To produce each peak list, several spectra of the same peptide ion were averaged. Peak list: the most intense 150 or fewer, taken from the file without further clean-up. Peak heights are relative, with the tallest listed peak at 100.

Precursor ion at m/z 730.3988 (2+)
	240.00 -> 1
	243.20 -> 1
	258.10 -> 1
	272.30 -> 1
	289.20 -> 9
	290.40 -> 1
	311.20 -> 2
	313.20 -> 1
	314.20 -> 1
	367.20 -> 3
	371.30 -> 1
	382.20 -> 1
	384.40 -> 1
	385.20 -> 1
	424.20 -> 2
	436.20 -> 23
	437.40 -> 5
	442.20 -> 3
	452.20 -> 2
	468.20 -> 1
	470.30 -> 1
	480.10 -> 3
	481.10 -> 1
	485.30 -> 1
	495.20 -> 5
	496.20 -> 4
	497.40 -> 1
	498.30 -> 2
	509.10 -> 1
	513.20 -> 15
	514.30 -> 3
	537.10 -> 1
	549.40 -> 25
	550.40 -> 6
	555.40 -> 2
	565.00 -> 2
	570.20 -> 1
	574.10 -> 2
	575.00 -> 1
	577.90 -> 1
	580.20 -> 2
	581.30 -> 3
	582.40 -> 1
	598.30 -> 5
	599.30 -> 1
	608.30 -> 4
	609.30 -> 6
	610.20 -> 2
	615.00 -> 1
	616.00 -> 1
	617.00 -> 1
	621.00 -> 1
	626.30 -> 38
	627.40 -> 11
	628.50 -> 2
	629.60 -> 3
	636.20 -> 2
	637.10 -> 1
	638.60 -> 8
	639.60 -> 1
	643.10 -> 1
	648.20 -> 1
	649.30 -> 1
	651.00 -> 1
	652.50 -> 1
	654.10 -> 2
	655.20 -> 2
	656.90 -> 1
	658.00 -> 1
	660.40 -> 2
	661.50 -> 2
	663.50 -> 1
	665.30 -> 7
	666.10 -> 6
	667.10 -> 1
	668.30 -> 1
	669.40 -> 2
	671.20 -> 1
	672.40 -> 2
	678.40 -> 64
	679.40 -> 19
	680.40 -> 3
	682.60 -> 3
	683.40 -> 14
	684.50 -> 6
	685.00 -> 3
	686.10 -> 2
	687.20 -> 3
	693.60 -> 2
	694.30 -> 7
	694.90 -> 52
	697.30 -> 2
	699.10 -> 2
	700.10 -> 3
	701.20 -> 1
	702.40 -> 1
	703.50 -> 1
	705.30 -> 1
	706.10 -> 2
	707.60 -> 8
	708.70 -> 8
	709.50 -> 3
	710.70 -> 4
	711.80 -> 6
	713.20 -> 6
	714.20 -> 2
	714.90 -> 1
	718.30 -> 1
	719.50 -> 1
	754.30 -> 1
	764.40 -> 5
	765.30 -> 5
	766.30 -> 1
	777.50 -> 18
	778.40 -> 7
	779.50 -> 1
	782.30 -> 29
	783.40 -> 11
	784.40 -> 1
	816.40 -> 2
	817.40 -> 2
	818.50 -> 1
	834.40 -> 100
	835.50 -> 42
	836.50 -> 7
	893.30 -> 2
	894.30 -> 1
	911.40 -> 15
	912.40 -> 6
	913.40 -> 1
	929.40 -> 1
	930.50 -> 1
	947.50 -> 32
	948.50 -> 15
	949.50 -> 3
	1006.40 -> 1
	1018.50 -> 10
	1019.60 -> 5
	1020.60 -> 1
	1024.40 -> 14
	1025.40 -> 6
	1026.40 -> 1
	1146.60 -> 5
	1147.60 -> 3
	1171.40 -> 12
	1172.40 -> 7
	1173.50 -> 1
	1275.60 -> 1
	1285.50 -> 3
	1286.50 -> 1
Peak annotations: 289.20 (y2), 424.20 (b4-H2O), 436.20 (y3), 437.40 (y3 iso1), 442.20 (b4), 495.20 (b5-H2O), 513.20 (b5), 514.30 (b5 iso1), 549.40 (y4), 550.40 (y4 iso1), 598.30 (a6), 608.30 (b6-H2O), 609.30 (b6-NH3), 610.20 (b6-NH3 iso1), 626.30 (b6), 627.40 (b6 iso1), 665.30 (b7-H2O), 678.40 (y5), 679.40 (y5 iso1), 683.40 (b7), 684.50 (b7 iso1), 694.90 (y12++), 764.40 (b8-H2O), 777.50 (y6), 778.40 (y6 iso1), 782.30 (b8), 783.40 (b8 iso1), 816.40 (y7-H2O), 817.40 (y7-NH3), 818.50 (y7-NH3 iso1), 834.40 (y7), 835.50 (y7 iso1), 893.30 (b9-H2O), 894.30 (b9-H2O iso1), 911.40 (b9), 912.40 (b9 iso1), 947.50 (y8), 948.50 (y8 iso1), 1018.50 (y9), 1019.60 (y9 iso1), 1024.40 (b10), 1025.40 (b10 iso1), 1146.60 (y10), 1147.60 (y10 iso1), 1171.40 (b11), 1172.40 (b11 iso1), 1285.50 (b12), 1286.50 (b12 iso1)
Proposed peptide: ALEQAIGVELFNR - 99%
Calculated mass: 1458.7831 Da
Backbone bonds with an ion: 11 of 12
Residues whose order the peaks leave open: L2-E3

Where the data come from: The sample derives from Escherichia coli. Fragmentation was done with CID. The fragment scans are low resolution (about ±0.5 m/z).